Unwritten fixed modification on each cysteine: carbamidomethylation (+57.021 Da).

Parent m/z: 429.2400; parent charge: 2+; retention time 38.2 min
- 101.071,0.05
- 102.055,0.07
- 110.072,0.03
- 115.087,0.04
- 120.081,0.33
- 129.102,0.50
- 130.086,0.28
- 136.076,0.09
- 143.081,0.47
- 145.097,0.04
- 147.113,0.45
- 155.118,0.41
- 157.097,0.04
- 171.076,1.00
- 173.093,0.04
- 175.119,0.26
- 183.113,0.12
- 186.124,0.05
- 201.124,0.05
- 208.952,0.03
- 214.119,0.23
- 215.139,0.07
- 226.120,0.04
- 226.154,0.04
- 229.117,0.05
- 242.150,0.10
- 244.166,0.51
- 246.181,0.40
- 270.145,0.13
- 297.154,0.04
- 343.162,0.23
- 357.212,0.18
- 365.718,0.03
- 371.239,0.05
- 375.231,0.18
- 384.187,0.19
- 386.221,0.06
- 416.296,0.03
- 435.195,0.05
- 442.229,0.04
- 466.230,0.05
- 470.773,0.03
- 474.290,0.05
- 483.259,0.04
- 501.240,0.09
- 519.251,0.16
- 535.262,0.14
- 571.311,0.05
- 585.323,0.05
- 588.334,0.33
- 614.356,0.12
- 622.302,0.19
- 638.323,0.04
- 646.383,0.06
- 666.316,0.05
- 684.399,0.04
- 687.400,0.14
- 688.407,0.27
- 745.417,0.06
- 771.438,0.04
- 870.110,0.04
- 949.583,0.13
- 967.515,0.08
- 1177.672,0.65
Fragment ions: {"147.113": "y1 +K", "246.181": "y2 +V", "474.290": "y4 +VE", "588.334": "y5 +N", "687.400": "y6 +V", "171.076": "b2 +[+26.0157]-SG", "270.145": "b3 +V", "384.187": "b4 +N", "483.259": "b5 +V", "129.102": "y1-H2O", "130.086": "y1-NH3", "357.212": "y3-H2O", "571.311": "y5-NH3", "466.230": "b5-NH3", "143.081": "a2", "242.150": "a3", "157.097": "int(GV)", "186.124": "int(VN-CO)", "201.124": "int(VE-CO)", "214.119": "int(VN)", "229.117": "int(VE)", "343.162": "int(NVE)", "442.229": "int(VNVE)", "102.055": "immonium E"}
Sequences that fit: {"[+26.0157]-SGVNVEVK": "high, 85%"}
Mass error: +0.0 ppm; Explained intensity: 52%; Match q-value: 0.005; Observed mass: 856.465 Da

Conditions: Biological source: Drosophila melanogaster. Recorded for this sample: strain: w1118; material: sperm from seminal vesicles; time: 7 days old; medium: cornmeal medium. Proteins were proteolysed with trypsin. Instrument: Q Exactive.